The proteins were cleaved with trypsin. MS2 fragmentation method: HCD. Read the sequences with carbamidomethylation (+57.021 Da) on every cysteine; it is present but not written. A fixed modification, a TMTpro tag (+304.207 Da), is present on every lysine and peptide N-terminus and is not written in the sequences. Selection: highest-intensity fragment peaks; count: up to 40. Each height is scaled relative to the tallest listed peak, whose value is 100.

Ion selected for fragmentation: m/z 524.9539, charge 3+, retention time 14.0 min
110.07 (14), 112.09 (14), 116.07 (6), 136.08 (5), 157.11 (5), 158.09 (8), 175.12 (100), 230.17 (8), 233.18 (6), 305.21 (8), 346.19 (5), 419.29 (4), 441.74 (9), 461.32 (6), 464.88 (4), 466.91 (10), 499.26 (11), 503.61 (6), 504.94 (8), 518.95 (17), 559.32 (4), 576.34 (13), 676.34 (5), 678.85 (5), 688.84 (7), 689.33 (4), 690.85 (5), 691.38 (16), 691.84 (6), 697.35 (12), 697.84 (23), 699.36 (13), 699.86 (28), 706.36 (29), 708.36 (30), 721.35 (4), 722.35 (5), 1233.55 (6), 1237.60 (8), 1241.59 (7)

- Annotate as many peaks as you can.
  - y_1 +R, 175.12
- y_4²⁺ +KCD, 441.74
- y_5²⁺ +D, 499.26
- b_1 +R, 461.32
- b_2 +D, 576.34
- b_3 +D, 691.38
- b_3²⁺, 346.19
- y_1-H2O, 157.11
- y_1-NH3, 158.09
- b_2-NH3, 559.32
- precursor-H2O³⁺, 518.95
- int(DKC), 708.36
- immonium R-NH3, 112.09
- tag ion, 305.21

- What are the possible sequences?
  #1 RDDKCDR (98%)